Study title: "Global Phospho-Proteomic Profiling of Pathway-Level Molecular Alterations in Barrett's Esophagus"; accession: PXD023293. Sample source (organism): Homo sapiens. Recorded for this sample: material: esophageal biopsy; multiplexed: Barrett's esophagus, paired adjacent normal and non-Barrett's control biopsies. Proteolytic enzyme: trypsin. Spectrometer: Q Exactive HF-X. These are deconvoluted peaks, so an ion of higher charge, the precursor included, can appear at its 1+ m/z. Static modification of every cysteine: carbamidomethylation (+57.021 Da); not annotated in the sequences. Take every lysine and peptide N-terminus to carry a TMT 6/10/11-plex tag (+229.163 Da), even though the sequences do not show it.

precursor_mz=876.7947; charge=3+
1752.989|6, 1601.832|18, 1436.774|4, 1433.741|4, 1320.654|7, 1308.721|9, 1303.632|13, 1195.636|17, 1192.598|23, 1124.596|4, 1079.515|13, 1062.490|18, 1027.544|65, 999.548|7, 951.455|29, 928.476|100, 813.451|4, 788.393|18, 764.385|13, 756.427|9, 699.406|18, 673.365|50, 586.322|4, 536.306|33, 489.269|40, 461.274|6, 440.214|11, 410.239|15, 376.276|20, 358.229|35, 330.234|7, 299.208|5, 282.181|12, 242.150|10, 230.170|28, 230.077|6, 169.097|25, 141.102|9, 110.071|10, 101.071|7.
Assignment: QMPIGGDVPALQLQYDHCK [99%]
Mass error: +0.7 ppm | Share of listed intensity explained: 97% | Cleavages seen: 18 of 18 | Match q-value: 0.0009 | Protein match: Utrophin (UTRN, P46939) | Position in protein: 2585-2603 | Taxon: Homo sapiens | Precursor neutral mass: 2627.362 Da
Peak identities: b7 (928.476), b8 (1027.544), y3 (673.365), b2 (489.269), b1 (358.229), y2 (536.306), y5 (951.455), cleaved tag (230.170), internal-PA (169.097), y7 (1192.598), y1 (376.276), b4 (699.406), y4 (788.393), y6-NH3 (1062.490), y11 (1601.832), b10 (1195.636), internal-PALQ (410.239), y6 (1079.515), y8-NH3 (1303.632), internal-PAL (282.181), internal-PIGGD (440.214), internal-LQ (242.150), immonium H (110.071), b11 (1308.721), internal-PA-CO (141.102), b5 (756.427), y8 (1320.654), immonium Q (101.071), a8 (999.548), a1 (330.234), a2 (461.274), internal-GGD (230.077), b3 (586.322), b6 (813.451), b9 (1124.596), y9 (1433.741), b12 (1436.774)